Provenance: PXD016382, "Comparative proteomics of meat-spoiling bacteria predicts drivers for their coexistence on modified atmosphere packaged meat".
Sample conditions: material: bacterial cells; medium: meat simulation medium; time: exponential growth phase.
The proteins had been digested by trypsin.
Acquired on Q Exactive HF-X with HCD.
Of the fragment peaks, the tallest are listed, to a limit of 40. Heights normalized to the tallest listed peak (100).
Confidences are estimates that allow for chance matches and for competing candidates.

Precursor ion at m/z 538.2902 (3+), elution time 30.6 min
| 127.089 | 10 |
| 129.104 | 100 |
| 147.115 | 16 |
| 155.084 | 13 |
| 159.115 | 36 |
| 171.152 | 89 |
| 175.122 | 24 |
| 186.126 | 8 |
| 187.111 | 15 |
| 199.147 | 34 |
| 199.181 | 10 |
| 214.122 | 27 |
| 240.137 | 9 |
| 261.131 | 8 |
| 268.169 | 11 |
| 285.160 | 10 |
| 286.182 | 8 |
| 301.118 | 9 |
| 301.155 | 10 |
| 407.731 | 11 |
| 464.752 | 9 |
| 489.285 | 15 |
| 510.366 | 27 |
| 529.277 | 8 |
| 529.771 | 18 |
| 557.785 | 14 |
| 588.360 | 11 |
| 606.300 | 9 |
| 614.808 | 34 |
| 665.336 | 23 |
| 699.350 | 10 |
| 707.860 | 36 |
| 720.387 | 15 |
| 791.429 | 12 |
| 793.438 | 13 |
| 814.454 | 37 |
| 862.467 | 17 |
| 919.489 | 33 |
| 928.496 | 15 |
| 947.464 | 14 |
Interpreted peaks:
y1: 175.122
y4: 489.285
y5: 588.360
y7: 814.454
y7²⁺: 407.731
y8: 928.496
y8²⁺: 464.752
y9²⁺: 529.277
y10²⁺: 557.785
y11²⁺: 614.808
y13²⁺: 707.860
b2: 199.147
b3: 286.182
y11-NH3²⁺: 606.300
y13-NH3²⁺: 699.350
b3-H2O: 268.169
a2: 171.152
internal VS-CO: 159.115
internal VN-CO: 186.126
internal VS: 187.111
internal VN: 214.122
internal NGE: 301.118
internal SVN: 301.155
Proposed sequence: VVSVNGENPEVAKDR, confident
PTMs: none; Formula: C67H113N21O25; Share of listed intensity explained: 58%; Bonds covered: 10 of 14; Protein's organism: Brochothrix thermosphacta; Precursor neutral mass: 1611.849 Da; Residues whose order the peaks leave open: P9-E10, A12-D14